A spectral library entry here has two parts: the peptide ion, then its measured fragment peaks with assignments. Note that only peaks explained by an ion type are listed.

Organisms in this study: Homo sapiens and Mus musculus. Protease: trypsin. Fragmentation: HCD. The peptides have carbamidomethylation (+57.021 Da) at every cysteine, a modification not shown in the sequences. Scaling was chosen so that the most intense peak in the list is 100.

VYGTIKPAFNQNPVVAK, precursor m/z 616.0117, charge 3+
120.081   6.2 [immonium F]
129.102   88.6 [y1-H2O]
130.086   9.5 [y1-NH3]
136.075   100.0 [immonium Y]
147.113   17.8 [y1]
197.128   5.3 [int PV]
212.103   6.5 [int NP]
218.150   16.3 [y2]
235.144   96.6 [a2]
242.186   13.6 [int IK]
263.139   21.8 [b2]
317.219   11.4 [y3]
322.138   5.9 [int YGT]
513.339   21.0 [y5]
592.824   10.4 [y11^2]
627.388   10.4 [y6]
656.874   14.0 [y12^2]
672.310   5.9 [int PAFNQN]
755.434   5.7 [y7]
783.934   10.8 [y15-NH3^2]
792.452   27.1 [y15^2]
869.485   7.5 [y8]
873.979   13.9 [y16^2]
1016.553   5.5 [y9]
1167.624   7.6 [y11-NH3]
1184.644   75.5 [y11]
Probability correct: 0.99

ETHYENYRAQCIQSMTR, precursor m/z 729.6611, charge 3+
110.071   32.4 [immonium H]
136.076   3.7 [immonium Y]
175.119   9.8 [y1]
203.102   3.4 [a2]
239.114   5.1 [int TH]
301.130   3.4 [int HY]
350.145   19.4 [b3-H2O]
368.155   10.3 [b3]
494.239   3.5 [y4]
622.301   6.6 [y5]
625.812   6.0 [y10^2]
642.253   3.8 [b5-H2O]
652.965   52.0 [y15^3]
686.649   8.3 [y16^3]
707.339   6.8 [y11^2]
723.658   59.4 [p-H2O^3]
764.361   19.4 [y12^2]
820.374   4.9 [y13-NH3^2]
828.881   51.7 [y13^2]
895.412   5.4 [y7]
910.413   100.0 [y14^2]
978.938   19.6 [y15^2]
1094.499   4.5 [y9]
Probability correct: 0.99